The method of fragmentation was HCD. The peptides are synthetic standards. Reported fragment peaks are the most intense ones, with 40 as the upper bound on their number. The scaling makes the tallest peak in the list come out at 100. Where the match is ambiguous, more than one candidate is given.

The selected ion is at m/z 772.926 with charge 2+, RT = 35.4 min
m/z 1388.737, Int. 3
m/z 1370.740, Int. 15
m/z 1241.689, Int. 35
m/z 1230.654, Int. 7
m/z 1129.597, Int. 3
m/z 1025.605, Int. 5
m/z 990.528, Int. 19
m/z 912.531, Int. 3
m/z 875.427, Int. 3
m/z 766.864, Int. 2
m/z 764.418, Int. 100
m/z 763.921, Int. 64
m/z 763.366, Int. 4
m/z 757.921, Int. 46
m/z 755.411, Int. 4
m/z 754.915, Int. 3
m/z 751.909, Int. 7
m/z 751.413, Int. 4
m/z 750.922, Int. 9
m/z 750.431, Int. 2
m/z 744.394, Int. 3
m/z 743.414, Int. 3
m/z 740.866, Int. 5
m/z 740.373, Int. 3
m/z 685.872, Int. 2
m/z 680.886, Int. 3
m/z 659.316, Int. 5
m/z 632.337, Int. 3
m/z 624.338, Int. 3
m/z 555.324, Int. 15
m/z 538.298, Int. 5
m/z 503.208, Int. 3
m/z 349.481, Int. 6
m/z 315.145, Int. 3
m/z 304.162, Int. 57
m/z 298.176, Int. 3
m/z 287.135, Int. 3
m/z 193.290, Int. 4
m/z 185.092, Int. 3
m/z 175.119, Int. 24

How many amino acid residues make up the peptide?
A total of 13 residues.

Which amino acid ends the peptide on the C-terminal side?
Arginine (R)

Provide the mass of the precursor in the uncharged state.
The calculation (m/z − 1.00728) × 2 returns 1543.837 Da.

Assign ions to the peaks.
p-NH3 2+ (764.42); p-H2O 2+ (763.92); y2 (304.16); b11 (1241.69); y1 (175.12); y8 (990.53); b12 (1370.74); b5 (555.32); y10-NH3 (1230.65); b9 (1025.61); b5-NH3 (538.30); y6-NH3 (763.37); y9-NH3 (1129.60); y11 2+ (680.89); b3 (298.18); y4-NH3 (503.21); y10 2+ (624.34); b2 (185.09); y2-NH3 (287.14); b8 (912.53); b12 2+ (685.87)

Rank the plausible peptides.
SPLTRPLFISEER (prob. 99%)

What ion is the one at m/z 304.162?
Assignment for m/z 304.162: y2, i.e. the last 2 residues (ER), charge 1+.

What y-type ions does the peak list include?
y1, y2, y8, y10 and y11.

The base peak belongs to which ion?
m/z 764.418 corresponds to p-NH3 2+, i.e. the whole peptide after loss of ammonia.